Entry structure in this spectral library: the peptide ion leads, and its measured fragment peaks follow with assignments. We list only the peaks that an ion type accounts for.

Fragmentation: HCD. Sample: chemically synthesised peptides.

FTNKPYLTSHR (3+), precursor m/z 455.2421
120.0810 999 imm F
136.0758 28 imm Y
175.1191 91 y1
200.1089 48 y3²⁺
216.0980 37 int. TN
221.1287 394 a2
243.1454 106 int. NK
249.1236 240 b2
250.6326 216 y4²⁺
261.1235 29 int. PY
307.1747 72 y5²⁺
312.1780 87 y2
344.1935 36 int. TNK
374.2078 28 int. PYL
376.1927 43 b6²⁺
399.2101 423 y3
406.2202 54 y10³⁺
424.2210 64 b7-NH3²⁺
432.7347 64 b7²⁺
437.2328 166 y7²⁺
449.2391 636 p-H2O³⁺
483.2625 29 b8²⁺
500.2579 899 y4
549.2977 56 y9-H2O²⁺
549.7916 72 y9-NH3²⁺
558.3019 694 y9²⁺
599.8206 118 y10-H2O²⁺
608.8258 928 y10²⁺
613.3422 171 y5
751.3780 217 b6
776.4056 38 y6
855.4485 28 y7-H2O
864.4630 75 b7
873.4587 453 y7
Conf.: 99%

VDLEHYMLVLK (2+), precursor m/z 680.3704
110.0713 38 imm H
129.1024 180 y1-H2O
130.0864 89 y1-NH3
147.1129 381 y1
187.1075 34 a2
215.1025 118 b2
242.1861 64 y2-H2O
243.1342 56 int. LE
260.1968 475 y2
300.1924 33 a3
328.1866 156 b3
358.1605 31 int. DLE
359.2652 120 y3
429.2347 57 a4
452.2597 317 y7²⁺
457.2299 103 b4
472.3483 76 y4
501.2423 54 b8²⁺
507.7769 80 y8-H2O²⁺
516.7805 165 y8²⁺
550.7763 35 b9²⁺
566.2936 81 a5
573.3231 999 y9²⁺
594.2896 178 b5
603.3896 160 y5
622.3224 26 y10-NH3²⁺
630.8365 543 y10²⁺
671.3665 296 p-H2O²⁺
729.3566 29 a6
757.3495 145 b6
766.4531 379 y6
888.3912 168 b7
903.5121 471 y7
973.4822 34 a8
1001.4763 407 b8
1032.5562 221 y8
1072.5499 30 a9
1100.5438 614 b9
1145.6401 108 y9
1213.6304 222 b10
Conf.: 99%

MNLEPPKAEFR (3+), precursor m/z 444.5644
175.1192 11 y1
200.1395 45 int. KA
215.1391 30 int. LE-CO
218.0959 12 a2
228.1345 69 int. NL
229.0643 41 b2-NH3
243.1341 34 int. LE
246.0909 125 b2
322.1875 74 y2
323.2084 12 int. PPK
325.6848 12 y5²⁺
357.1770 50 int. NLE
359.1748 27 b3
374.2113 58 y6²⁺
422.7376 999 y7²⁺
438.8886 57 p-NH3³⁺
451.2301 14 y3
471.1913 15 b4-NH3
478.2538 165 y8-H2O²⁺
487.2592 61 y8²⁺
522.2676 51 y4
523.2889 18 int. PPKAE
543.8012 179 y9²⁺
592.3096 167 y10-NH3²⁺
600.8225 460 y10²⁺
650.3637 16 y5
747.4156 65 y6
844.4681 185 y7
973.5105 25 y8
Conf.: 99%

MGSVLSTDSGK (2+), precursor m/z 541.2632
104.0529 185 imm M
129.1021 11 y1-H2O
147.1126 14 y1
161.0745 51 a2
187.1075 44 y2-NH3
189.0692 230 b2
204.1345 21 y2
226.1178 30 int. GSV-H2O
244.1290 25 int. GSV
248.1046 28 a3
258.0906 129 b3-H2O
276.1012 230 b3
282.1816 23 int. SVL-H2O
291.1657 84 y3
300.1935 13 int. SVL
347.1745 151 a4
354.1815 38 y7²⁺
357.1593 211 b4-H2O
357.2127 66 int. GSVL
375.1698 125 b4
403.7144 18 y8²⁺
406.1937 35 y4
438.2271 130 y9-H2O²⁺
447.2321 29 y9²⁺
460.2586 81 a5
466.7374 22 y10-H2O²⁺
470.2440 73 b5-H2O
488.2539 70 b5
507.2412 131 y5
532.2577 255 p-H2O²⁺
557.2748 20 b6-H2O
575.2870 13 b6
576.2598 17 y6-H2O
594.2725 727 y6
689.3471 25 y7-H2O
707.3566 999 y7
791.3542 14 b8
806.4244 243 y8
875.4440 16 y9-H2O
893.4567 287 y9
932.4630 46 y10-H2O
950.4782 554 y10
Conf.: 99%